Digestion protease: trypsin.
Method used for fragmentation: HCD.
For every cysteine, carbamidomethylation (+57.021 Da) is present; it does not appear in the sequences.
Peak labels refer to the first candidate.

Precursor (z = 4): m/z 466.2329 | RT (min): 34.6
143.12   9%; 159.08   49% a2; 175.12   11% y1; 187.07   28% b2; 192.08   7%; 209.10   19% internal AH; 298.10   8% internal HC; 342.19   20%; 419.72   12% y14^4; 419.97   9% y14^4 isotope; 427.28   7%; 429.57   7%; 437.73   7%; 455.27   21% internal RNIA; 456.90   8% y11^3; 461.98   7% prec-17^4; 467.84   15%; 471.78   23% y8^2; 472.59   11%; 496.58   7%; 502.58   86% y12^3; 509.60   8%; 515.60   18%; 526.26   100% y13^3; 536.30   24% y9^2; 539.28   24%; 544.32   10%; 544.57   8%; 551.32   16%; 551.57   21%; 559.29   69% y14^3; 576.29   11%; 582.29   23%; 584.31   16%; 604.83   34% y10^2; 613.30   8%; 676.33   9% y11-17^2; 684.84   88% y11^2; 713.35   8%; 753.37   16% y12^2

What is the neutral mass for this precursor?
It comes to 1860.902 Da, via (m/z − 1.00728) × 4.

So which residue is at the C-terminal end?
Arginine, i.e. R.

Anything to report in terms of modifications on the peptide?
None to report.

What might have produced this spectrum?
#1 DAVAHCHEAERNIALR | 0.99